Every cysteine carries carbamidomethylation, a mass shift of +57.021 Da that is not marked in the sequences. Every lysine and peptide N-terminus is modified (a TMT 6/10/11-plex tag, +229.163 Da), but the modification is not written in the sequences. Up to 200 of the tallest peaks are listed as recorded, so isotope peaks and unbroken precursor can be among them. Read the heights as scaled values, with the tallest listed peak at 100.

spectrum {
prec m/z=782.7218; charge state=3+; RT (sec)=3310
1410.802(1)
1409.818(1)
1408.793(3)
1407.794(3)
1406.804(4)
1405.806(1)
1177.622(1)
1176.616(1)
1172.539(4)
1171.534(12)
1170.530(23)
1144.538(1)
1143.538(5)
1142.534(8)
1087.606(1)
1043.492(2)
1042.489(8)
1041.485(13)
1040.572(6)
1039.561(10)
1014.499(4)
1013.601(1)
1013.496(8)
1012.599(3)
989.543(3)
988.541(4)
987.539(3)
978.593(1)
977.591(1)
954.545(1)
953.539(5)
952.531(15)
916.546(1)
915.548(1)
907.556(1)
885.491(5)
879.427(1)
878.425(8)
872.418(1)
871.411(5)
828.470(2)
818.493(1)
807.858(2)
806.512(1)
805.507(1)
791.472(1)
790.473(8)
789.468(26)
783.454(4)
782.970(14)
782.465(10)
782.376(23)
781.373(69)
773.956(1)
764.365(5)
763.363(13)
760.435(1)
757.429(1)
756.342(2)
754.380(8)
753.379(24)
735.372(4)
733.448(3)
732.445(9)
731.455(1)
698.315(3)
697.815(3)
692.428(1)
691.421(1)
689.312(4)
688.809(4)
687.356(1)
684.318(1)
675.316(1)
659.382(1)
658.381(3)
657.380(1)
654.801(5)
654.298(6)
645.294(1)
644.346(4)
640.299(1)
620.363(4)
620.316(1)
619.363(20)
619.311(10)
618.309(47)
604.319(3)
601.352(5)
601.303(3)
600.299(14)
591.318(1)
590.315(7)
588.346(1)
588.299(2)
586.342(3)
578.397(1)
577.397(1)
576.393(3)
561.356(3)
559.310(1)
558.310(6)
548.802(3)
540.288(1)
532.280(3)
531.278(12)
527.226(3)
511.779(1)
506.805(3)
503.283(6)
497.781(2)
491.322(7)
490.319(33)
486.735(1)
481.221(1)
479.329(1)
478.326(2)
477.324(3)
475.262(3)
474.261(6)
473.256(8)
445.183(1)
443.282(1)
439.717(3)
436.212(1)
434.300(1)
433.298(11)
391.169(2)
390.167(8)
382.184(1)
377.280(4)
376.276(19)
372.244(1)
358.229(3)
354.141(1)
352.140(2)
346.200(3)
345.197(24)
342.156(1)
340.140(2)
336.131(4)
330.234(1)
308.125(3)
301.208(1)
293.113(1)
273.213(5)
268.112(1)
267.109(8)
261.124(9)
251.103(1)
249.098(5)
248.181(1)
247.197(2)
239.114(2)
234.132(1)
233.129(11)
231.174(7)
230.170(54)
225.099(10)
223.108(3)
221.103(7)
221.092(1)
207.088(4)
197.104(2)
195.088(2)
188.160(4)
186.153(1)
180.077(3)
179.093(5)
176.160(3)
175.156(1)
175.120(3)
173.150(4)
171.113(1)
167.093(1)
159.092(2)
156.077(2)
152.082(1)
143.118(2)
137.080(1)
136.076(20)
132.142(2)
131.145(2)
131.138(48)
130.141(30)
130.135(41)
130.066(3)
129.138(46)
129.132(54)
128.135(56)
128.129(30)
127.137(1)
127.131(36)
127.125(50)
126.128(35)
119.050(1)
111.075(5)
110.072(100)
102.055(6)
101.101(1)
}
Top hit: DWSYPYEHSYGLEGGK (near certain)
Modifications: only the fixed ones; Precursor mass error: +2.8 ppm; Matched intensity: 77%; Backbone bonds with an ion: 14 of 15; Source protein: Atlastin-2 (Atl2, Q6PA06); Organism: Mus musculus; Measured neutral mass: 2345.144 Da; Residues the ladder does not order: Y4-P5
Peaks accounted for: immonium E 102.06, immonium H 110.07, immonium H iso1 111.08, reporter 126.13, reporter 127.13, reporter 127.13, reporter 127.14, reporter 128.13, reporter 128.14, reporter 129.13, reporter 129.14, reporter 130.14, reporter 130.14, reporter 131.14, reporter 131.15, reporter iso1 132.14, immonium Y 136.08, immonium Y iso1 137.08, GL-CO internal 143.12, immonium W 159.09, GL internal 171.11, HS-CO internal 197.10, HS-H2O internal 207.09, YG internal 221.09, SY-CO internal 223.11, HS internal 225.10, whole tag 230.17, whole tag iso1 231.17, YP-CO internal 233.13, YP-CO internal iso1 234.13, EH-CO internal 239.11, EH-H2O internal 249.10, SY internal 251.10, YP internal 261.12, EH internal 267.11, EH internal iso1 268.11, YE internal 293.11, SYG internal 308.13, EHS-H2O internal 336.13, b1 345.20, b1 iso1 346.20, EHS internal 354.14, y1 376.28, y1 iso1 377.28, PYE internal 390.17, PYE internal iso1 391.17, y2 433.30, y2 iso1 434.30, HSYG internal 445.18, y3 490.32, y3 iso1 491.32, a2 503.28, PYEH internal 527.23, b2 531.28, b2 iso1 532.28, a3 590.32, a3 iso1 591.32, b3-H2O 600.30, b3-H2O iso1 601.30, y4-H2O 601.35, b3 618.31, b3 iso1 619.31, y4 619.36, b3 iso2 620.32, y4 iso1 620.36, b8-H2O²⁺ 645.29, b8²⁺ 654.30, b8²⁺ iso1 654.80, b9-H2O²⁺ 688.81, b9-H2O²⁺ iso1 689.31, b9²⁺ 697.82, b9²⁺ iso1 698.32, y5 732.45, y5 iso1 733.45, b4-H2O 763.36, b4-H2O iso1 764.37, y6 789.47, y6 iso1 790.47, y6 iso2 791.47, b11²⁺ 807.86, b5 878.43, b5 iso1 879.43, y7 952.53, y7 iso1 953.54, y7 iso2 954.55, a6 1013.50, a6 iso1 1014.50, y8 1039.56, y8 iso1 1040.57, b6 1041.49, b6 iso1 1042.49, b6 iso2 1043.49, a7 1142.53, a7 iso1 1143.54, a7 iso2 1144.54, b7 1170.53, b7 iso1 1171.53, b7 iso2 1172.54, y9 1176.62, y9 iso1 1177.62
Looks chimeric with: QDLATLDVTK, charge 2, m/z 781.47; its peaks: b2 473.26, y2 477.32, y3 576.39, b3 586.34, b4 657.38, y4 691.42

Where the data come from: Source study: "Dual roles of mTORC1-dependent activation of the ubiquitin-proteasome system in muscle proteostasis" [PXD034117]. Sample origin: Mus musculus. Conditions of this sample: material: skeletal muscle. The proteins had been digested by trypsin. The instrument used was Q Exactive HF.